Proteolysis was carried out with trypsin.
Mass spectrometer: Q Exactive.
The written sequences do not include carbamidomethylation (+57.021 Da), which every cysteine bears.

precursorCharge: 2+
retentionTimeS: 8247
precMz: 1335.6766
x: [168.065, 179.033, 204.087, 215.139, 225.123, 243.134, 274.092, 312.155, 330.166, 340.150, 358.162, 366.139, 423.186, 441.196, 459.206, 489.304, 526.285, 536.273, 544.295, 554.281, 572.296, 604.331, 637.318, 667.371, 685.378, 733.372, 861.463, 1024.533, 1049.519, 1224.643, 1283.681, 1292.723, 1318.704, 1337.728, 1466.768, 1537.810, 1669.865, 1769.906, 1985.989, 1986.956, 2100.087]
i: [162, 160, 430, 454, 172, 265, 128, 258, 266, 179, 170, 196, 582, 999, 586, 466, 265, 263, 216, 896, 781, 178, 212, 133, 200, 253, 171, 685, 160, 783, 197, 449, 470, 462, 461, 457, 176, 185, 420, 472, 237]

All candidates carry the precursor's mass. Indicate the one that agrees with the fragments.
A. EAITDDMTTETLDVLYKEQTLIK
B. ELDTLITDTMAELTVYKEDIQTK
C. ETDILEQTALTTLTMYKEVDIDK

B, sequence ELDTLITDTMAELTVYKEDIQTK.

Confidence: 99%
Ions assigned: [(215.139, "a2"), (225.123, "b2-H2O"), (243.134, "b2"), (330.166, "a3"), (340.150, "b3-H2O"), (358.162, "b3"), (441.196, "b4-H2O"), (459.206, "b4"), (489.304, "y4"), (544.295, "a5"), (554.281, "b5-H2O"), (572.296, "b5"), (604.331, "y5"), (667.371, "b6-H2O"), (685.378, "b6"), (733.372, "y6"), (861.463, "y7"), (1024.533, "y8"), (1224.643, "y10"), (1337.728, "y11"), (1466.768, "y12"), (1537.810, "y13"), (1769.906, "y15"), (1985.989, "y17")]